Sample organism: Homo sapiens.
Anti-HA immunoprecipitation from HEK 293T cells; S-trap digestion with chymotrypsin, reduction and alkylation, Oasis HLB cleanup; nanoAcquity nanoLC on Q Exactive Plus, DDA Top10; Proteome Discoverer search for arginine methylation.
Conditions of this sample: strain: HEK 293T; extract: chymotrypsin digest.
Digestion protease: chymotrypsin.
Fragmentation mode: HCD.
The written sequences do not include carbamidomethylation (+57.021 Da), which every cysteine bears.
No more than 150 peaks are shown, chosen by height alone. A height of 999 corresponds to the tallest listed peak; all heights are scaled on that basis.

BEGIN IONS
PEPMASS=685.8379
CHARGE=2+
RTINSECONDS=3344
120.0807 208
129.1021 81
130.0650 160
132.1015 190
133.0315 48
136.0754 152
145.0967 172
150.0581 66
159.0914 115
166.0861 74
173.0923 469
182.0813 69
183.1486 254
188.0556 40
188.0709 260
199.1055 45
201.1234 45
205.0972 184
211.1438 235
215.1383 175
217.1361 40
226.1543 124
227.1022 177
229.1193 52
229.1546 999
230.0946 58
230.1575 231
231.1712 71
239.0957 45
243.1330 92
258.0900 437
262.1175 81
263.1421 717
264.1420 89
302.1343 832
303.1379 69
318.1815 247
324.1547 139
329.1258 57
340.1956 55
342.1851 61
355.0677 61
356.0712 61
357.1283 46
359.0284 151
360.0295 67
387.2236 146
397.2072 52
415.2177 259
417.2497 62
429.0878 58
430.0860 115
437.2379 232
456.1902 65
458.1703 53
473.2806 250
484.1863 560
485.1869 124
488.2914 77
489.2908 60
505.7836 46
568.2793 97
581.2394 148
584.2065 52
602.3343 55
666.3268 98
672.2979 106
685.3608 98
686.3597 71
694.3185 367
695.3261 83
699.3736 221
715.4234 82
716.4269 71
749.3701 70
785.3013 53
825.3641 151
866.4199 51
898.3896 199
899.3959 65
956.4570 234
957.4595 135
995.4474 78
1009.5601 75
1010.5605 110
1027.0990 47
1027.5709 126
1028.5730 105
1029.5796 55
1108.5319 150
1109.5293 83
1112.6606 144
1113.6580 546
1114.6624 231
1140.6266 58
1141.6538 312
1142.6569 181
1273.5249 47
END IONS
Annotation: y1+ at 132.1015, y2+ at 263.1421, y4+ at 473.2806, y6+ at 699.3736, y8+ at 956.4570, b2+ at 173.0923, b3+ at 302.1343, b4+ at 415.2177, b6+ at 672.2979, b8+ at 898.3896, b9+ at 995.4474, b10+ at 1108.5319, b4-H2O+ at 397.2072, a2+ at 145.0967, a4+ at 387.2236, internal-PEP at 324.1547, internal-PIM at 342.1851, internal-PEPI at 437.2379, internal-PCPE at 484.1863, internal-PEPIM at 568.2793, internal-PCPEP at 581.2394, internal-PCPEPI at 694.3185, b3+ 13C at 303.1379, internal-PCPE 13C at 485.1869, internal-PCPEPI 13C at 695.3261, b8+ 13C at 899.3959, y8+ 13C at 957.4595, b10+ 13C at 1109.5293
Candidate: TAEIPCPEPIML
Assignment confidence: near certain
PTMs: only the fixed ones | Bonds covered: 8 of 11 | Precursor neutral mass: 1369.661 Da | Order not fixed by the main ion series: T1-A2, P5-C6, P7-E8